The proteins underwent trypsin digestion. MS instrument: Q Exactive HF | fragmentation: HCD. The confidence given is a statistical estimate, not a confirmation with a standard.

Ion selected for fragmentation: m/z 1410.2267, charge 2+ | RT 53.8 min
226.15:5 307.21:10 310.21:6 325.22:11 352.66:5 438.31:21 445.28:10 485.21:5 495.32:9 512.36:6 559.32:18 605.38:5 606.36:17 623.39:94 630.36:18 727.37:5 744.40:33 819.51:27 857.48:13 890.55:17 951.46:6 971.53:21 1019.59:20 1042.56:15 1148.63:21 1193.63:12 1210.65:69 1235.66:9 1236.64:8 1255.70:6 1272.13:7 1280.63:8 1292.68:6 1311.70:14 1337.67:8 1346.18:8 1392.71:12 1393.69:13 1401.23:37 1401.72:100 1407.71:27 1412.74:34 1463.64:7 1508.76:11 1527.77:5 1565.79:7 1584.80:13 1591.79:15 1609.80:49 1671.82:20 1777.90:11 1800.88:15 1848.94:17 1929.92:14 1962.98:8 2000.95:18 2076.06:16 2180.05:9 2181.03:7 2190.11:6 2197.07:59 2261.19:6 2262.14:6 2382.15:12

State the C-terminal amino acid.
Lysine, i.e. K.

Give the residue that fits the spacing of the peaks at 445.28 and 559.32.
The step is 114.04; asparagine (N) has residue mass 114.04 and matches it.

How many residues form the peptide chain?
Residue count: 28.

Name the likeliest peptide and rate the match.
1. KPVLGQPVAEESGDTTPAANINANNAIK (very strong, 99%)

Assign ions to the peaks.
445.28,y4
559.32,y5
630.36,y6
744.40,y7
857.48,y8
971.53,y9
1042.56,y10
1210.65,y12
1311.70,y13
1412.74,y14
1527.77,y15
1584.80,y16
1671.82,y17
1800.88,y18
1929.92,y19
2000.95,y20
2197.07,y22
2382.15,y24
1346.18,y27(2+)
226.15,b2
325.22,b3
438.31,b4
623.39,b6
819.51,b8
890.55,b9
1019.59,b10
1148.63,b11
1235.66,b12
1292.68,b13
1407.71,b14
1508.76,b15
1609.80,b16
1777.90,b18
1848.94,b19
1962.98,b20
2076.06,b21
2190.11,b22
1280.63,b26(2+)
727.37,y7-NH3
1193.63,y12-NH3
2180.05,y22-NH3
1337.67,y27-NH3(2+)
307.21,b3-H2O
605.38,b6-H2O
606.36,b6-NH3
1591.79,b16-H2O
1272.13,b26-NH3(2+)
1401.23,precursor-H2O(2+)
1401.72,precursor-NH3(2+)
310.21,int(PVL)